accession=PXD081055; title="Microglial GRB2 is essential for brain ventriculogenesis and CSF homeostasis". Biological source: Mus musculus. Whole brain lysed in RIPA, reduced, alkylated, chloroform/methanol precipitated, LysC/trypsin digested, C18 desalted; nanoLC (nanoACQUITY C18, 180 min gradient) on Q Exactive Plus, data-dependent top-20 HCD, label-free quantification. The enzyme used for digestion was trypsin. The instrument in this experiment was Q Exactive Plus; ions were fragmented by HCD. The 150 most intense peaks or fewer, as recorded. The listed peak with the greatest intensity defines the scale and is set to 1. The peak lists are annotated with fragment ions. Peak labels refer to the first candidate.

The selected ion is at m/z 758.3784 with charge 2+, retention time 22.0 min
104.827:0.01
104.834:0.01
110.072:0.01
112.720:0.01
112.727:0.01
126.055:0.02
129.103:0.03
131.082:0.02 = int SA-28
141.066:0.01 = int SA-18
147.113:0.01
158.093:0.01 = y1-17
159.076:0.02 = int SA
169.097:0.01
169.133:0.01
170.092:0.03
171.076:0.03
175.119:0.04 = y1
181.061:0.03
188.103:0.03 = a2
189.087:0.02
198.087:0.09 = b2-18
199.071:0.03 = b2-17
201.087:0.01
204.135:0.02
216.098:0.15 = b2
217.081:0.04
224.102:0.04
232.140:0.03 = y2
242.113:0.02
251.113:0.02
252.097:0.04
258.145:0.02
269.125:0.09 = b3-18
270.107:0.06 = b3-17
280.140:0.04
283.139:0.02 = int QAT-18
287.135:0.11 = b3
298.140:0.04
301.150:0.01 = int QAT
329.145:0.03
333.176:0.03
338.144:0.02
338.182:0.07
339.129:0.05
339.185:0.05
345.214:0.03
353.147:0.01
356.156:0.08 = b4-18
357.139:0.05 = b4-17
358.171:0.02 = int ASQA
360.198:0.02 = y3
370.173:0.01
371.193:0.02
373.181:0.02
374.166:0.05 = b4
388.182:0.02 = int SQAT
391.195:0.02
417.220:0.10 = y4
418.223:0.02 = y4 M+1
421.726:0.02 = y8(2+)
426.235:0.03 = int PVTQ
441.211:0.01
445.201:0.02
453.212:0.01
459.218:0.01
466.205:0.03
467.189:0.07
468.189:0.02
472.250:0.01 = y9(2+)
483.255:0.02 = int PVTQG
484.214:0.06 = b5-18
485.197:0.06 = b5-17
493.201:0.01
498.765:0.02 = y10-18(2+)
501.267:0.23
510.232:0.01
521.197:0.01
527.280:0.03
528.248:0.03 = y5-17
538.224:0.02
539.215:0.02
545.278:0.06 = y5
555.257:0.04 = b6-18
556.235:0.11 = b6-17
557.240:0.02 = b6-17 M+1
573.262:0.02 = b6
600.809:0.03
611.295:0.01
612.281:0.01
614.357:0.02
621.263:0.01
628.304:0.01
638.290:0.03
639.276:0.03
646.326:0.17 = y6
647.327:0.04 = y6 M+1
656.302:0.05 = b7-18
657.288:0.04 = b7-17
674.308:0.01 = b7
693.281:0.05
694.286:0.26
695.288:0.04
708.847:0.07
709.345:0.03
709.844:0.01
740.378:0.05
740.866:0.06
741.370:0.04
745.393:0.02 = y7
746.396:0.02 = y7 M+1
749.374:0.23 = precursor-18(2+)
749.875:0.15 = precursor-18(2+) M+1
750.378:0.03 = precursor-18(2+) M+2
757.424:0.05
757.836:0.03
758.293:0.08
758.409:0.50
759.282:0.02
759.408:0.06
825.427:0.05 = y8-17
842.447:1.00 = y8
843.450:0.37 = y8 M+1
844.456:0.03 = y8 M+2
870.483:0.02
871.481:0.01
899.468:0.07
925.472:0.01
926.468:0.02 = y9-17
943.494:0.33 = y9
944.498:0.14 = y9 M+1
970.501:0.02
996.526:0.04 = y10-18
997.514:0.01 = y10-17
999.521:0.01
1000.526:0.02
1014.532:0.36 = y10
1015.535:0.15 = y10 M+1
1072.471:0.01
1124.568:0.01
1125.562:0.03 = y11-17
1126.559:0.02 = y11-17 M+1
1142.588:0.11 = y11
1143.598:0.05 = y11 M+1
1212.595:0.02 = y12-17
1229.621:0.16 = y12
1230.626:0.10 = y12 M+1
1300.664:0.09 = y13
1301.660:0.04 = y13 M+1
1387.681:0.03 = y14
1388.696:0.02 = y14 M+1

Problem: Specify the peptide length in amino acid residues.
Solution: 15 residues.

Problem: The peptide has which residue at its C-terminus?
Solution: R (arginine).

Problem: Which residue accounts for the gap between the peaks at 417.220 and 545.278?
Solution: The gap amounts to 128.058; the matching residue is glutamine (Q) at residue mass 128.059.

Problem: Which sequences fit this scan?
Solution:
#1 QSASQATPVTQGQGR, 0.99

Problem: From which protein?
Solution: Synapsin-1 (Syn1, O88935), residues 517 to 531.